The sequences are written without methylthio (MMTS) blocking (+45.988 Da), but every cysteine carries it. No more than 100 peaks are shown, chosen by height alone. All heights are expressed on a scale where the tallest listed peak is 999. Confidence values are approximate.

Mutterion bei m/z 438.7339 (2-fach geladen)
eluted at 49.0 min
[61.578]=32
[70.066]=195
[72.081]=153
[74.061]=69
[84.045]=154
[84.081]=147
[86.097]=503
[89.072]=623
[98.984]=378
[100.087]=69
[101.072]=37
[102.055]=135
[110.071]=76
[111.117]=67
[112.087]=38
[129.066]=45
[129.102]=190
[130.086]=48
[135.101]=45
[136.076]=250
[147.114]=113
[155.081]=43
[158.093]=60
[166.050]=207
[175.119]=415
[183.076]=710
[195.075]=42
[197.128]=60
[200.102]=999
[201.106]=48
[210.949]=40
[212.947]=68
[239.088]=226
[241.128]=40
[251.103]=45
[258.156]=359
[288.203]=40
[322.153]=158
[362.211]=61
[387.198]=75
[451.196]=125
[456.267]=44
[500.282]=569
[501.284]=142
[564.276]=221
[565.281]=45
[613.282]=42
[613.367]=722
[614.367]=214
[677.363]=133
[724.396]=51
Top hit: AQILEM(+15.99)R (very high)
Molecular formula: C36H65N11O12S
Backbone bonds with an ion: 5 of 6
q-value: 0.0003
Precursor neutral mass: 875.453 Da
Residues whose order the peaks leave open: A1-Q2
Peaks accounted for:
200.102 → b2+
613.367 → y5-CH4SO+
183.076 → b2-NH3+
500.282 → y4-CH4SO+
86.097 → imm L/I
175.119 → y1+
258.156 → y2-CH4SO+
564.276 → y4+
614.367 → y5-CH4SO+ iso1
322.153 → y2+
84.045 → imm E-H2O
501.284 → y4-CH4SO+ iso1
102.055 → imm E
677.363 → y5+
451.196 → y3+
387.198 → y3-CH4SO+
158.093 → y1-NH3+
201.106 → b2+ iso1
565.281 → y4+ iso1
112.087 → imm R-NH3
101.072 → imm Q

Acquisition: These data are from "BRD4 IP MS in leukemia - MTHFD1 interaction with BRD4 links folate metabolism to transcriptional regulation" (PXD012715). The specimen is from Homo sapiens. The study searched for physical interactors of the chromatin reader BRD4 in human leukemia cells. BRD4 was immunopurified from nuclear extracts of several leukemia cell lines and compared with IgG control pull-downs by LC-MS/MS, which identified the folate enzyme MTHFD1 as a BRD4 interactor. Nuclear extracts immunopurified with anti-BRD4 or IgG resin; on-bead Lys-C/glycine protease digest, reduction, alkylation, trypsin digestion; nanoLC (UltiMate 3000 RSLC) Q Exactive, data-dependent top-12 HCD. Sample details: strain: MV4-11; material: nuclear extract of leukemia cells; treatment: anti-BRD4 pull-down; extract: BRD4 immunopurification, on-bead digest. enzyme=trypsin. Acquisition: HCD on Q Exactive.